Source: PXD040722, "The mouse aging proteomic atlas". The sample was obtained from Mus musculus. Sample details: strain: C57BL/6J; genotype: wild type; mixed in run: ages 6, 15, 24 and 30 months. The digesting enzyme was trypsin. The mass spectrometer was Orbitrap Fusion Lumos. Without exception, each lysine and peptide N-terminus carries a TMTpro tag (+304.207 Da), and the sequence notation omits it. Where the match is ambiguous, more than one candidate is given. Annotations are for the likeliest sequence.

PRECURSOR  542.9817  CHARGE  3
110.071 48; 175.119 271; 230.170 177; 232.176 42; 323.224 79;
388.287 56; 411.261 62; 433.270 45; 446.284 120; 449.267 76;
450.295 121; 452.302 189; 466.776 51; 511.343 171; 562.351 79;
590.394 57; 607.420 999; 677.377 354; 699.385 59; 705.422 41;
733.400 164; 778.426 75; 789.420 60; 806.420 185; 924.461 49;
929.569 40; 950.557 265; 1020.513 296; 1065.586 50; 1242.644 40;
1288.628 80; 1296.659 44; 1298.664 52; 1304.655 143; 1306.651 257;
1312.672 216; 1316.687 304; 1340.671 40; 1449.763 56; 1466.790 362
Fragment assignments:
175.119  y1
411.261  y4 2+
449.267  b2
466.776  y5-H2O 2+
562.351  b3
590.394  y2-NH3
607.420  y2
677.377  b4
705.422  y3-NH3
778.426  a5
806.420  b5
950.557  y5
1020.513  b7
1065.586  y6
Likeliest peptide: GSIDEVDKR
ID confidence: 0.99
Molecular formula: C57[13C]14H121N15[15N]4O23 | Calculated mass: 1625.9234 Da | Matched intensity: 49% | Bond coverage: 6 of 8 | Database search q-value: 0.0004 | Taxon: Mus musculus | Neutral mass: 1625.923 Da